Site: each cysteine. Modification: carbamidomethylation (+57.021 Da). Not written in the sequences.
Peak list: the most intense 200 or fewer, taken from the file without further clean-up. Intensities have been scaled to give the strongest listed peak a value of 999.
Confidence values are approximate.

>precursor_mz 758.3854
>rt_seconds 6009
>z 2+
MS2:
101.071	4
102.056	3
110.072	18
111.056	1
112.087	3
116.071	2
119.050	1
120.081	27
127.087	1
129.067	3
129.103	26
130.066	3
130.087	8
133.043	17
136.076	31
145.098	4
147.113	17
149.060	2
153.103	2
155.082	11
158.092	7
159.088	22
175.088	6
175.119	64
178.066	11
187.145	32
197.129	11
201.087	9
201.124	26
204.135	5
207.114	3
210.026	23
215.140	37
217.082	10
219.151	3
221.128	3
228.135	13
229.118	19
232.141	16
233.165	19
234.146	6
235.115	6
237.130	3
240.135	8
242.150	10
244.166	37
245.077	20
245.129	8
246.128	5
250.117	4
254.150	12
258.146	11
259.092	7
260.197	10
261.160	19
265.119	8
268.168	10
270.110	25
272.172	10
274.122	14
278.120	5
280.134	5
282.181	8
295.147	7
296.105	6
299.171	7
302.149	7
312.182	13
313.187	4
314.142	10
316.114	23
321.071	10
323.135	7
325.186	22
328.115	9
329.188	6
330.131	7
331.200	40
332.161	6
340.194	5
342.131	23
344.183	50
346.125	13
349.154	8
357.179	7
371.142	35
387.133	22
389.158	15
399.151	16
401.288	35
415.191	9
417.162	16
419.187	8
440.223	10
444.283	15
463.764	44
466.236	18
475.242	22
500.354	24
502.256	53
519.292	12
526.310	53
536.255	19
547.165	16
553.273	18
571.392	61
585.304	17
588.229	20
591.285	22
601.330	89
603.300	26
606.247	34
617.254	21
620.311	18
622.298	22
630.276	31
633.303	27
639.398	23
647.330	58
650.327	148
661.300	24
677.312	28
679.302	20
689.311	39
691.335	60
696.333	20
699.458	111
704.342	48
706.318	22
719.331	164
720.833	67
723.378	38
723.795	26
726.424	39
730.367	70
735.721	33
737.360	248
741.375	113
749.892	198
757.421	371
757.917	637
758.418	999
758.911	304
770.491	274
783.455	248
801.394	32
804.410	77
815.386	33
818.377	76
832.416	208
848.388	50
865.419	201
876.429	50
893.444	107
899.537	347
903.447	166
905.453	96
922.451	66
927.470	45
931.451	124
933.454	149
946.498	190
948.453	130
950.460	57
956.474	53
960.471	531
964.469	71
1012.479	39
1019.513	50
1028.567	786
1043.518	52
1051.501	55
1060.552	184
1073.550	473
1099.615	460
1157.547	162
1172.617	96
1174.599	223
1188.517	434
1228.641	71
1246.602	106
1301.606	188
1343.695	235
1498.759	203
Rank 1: ATDEAEEAQAVLLR (99%)
Modifications: none | Chemical formula: C63H106N18O25 | Calculated mass: 1514.7577 Da | Mass error: -0.9 ppm | Matched intensity: 20% | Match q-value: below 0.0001 | Observed mass: 1514.756 Da | Residues the ladder does not order: A1-T2
Identified fragments:
| m/z | ion |
|---|---|
| 101.071 | immonium Q |
| 102.056 | immonium E |
| 112.087 | immonium R-NH3 |
| 145.098 | a2 |
| 155.082 | b2-H2O |
| 158.092 | y1-NH3 |
| 175.119 | y1 |
| 270.110 | b3-H2O |
| 299.171 | internal QAV |
| 316.114 | internal DEA |
| 328.115 | internal TDE-H2O |
| 330.131 | internal EAE |
| 346.125 | internal TDE |
| 399.151 | b4-H2O |
| 401.288 | y3 |
| 417.162 | b4 |
| 500.354 | y4 |
| 571.392 | y5 |
| 617.254 | b6 |
| 699.458 | y6 |
| 770.491 | y7 |
| 899.537 | y8 |
| 1028.567 | y9 |
| 1099.615 | y10 |
| 1228.641 | y11 |
| 1343.695 | y12 |
Likely co-fragmented peptide: TIEVLGANAGCVVGR/2 at m/z 758.40, with b2 215.140, y2 232.141, b3 344.183, y6 647.330, y8 832.416, y9 903.447, y10 960.471, y11 1073.550, y12 1172.617

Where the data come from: Species listed for the study: Homo sapiens and Toxoplasma gondii RH. Experimental condition: strain: RH AP2XII-1 mAID / AP2XI-2 mAID; material: infected human foreskin fibroblast cells; genotype: AP2XII-1 and AP2XI-2 conditional double knockdown (auxin-inducible degron); treatment: indole-3-acetic acid (AP2 depletion); time: 48 h; medium: DMEM with 10% fetal bovine serum. Enzyme used for proteolysis: trypsin. MS/MS acquired on Q Exactive HF.